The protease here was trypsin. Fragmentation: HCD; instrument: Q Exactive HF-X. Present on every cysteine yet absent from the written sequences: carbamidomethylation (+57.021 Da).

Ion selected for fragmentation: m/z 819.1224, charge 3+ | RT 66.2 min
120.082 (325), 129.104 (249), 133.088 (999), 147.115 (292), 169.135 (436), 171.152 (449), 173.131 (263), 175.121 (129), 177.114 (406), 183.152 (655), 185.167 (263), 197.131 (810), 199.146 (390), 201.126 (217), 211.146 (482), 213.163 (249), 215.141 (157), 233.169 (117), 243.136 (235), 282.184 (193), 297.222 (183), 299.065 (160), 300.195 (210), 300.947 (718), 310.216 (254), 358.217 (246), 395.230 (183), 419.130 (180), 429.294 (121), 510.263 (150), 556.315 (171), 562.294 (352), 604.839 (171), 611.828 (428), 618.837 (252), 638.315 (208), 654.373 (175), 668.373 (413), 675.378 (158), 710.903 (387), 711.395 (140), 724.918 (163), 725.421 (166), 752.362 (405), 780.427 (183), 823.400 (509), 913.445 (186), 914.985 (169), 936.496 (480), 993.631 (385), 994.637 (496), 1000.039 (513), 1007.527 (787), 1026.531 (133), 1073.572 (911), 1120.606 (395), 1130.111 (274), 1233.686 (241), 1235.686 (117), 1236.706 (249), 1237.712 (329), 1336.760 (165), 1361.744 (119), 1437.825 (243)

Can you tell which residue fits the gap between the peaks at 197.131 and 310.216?
A difference of 113.085 is observed; it matches leucine or isoleucine (L/I), residue mass 113.084.

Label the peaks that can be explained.
120.082 immonium F | 129.104 y1-H2O | 147.115 y1 | 169.135 a2 | 183.152 int(PI-CO) | 197.131 b2 | 211.146 int(PI) | 310.216 b3 | 358.217 int(PIF) | 395.230 y3 | 510.263 y4 | 611.828 b11(2+) | 638.315 y6 | 668.373 b12(2+) | 724.918 b13(2+) | 725.421 b13(2+)+i | 752.362 y7 | 823.400 y8 | 914.985 y17(2+) | 936.496 y9 | 1000.039 y19(2+) | 1007.527 y10 | 1073.572 y20(2+) | 1120.606 y11 | 1130.111 y21(2+) | 1233.686 y12 | 1361.744 y13

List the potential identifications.
#1 VPIFGICLGHQLIALANGADTFK, 99%